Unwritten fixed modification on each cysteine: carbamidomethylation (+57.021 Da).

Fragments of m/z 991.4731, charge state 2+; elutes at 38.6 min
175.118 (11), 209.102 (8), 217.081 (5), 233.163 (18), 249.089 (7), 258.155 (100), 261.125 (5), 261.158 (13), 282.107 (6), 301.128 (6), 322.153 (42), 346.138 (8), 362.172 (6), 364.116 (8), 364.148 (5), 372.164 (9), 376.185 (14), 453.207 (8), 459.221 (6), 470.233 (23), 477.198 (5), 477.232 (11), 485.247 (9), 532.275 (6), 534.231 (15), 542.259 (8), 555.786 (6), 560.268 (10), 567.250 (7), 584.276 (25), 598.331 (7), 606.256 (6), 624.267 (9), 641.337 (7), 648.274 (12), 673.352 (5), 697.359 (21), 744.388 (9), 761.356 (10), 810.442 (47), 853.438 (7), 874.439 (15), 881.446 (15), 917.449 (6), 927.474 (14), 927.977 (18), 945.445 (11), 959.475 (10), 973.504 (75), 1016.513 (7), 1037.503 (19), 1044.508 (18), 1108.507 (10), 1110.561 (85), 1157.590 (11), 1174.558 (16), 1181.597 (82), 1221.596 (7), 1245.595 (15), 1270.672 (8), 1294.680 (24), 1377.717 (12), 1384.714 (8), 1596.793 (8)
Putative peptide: LFDTM[Oxidation]IAHYLINPDM[Oxidation]R
Assignment confidence: very high
Not ruled out: none
Mods: oxidation on M5 and oxidation on M15 | Calculated mass: 1980.9438 Da | Backbone bonds with an ion: 13 of 15 | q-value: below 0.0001 | Protein match: DNA polymerase I (polA, A5FJH6) | Position in protein: 458-473 | Taxon: Flavobacterium johnsoniae | Residues whose order the peaks leave open: L1-F2, P13-D14
Fragment ions:
258.155 y2-CH4SO
1110.561 y9-CH4SO
1181.597 y10-CH4SO
973.504 y8-CH4SO
810.442 y7-CH4SO
322.153 y2
584.276 y5-CH4SO
1294.680 y11-CH4SO
470.233 y4-CH4SO
697.359 y6-CH4SO
1037.503 y8
1044.508 b9-CH4SO
233.163 a2
1174.558 y9
534.231 y4
874.439 y7
881.446 b8-CH4SO
1245.595 y10
376.185 b3
261.158 b2
648.274 y5
945.445 b8
1157.590 b10-CH4SO
175.118 y1
477.232 b4
1108.507 b9
761.356 y6
959.475 p-CH4SO^2
560.268 b5-CH4SO
624.267 b5
372.164 AHY internal
485.247 IAHY internal
744.388 b7-CH4SO
364.116 DTM[Oxidation] internal
1270.672 b11-CH4SO
346.138 FDT-H2O internal
1384.714 b12-CH4SO
1596.793 b14-CH4SO
1221.596 b10
917.449 a8
362.172 TM[Oxidation]I internal
606.256 b5-H2O
459.221 b4-H2O
477.198 DTM[Oxidation]I internal
364.148 FDT internal
673.352 b6-CH4SO

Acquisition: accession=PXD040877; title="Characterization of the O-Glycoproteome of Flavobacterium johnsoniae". Sample origin: Flavobacterium johnsoniae UW101. Sample details: strain: UW101; material: soluble fraction; extract: SDS-PAGE gel bands, trypsin digest. Cleaved with trypsin. Instrument: Orbitrap Fusion Lumos.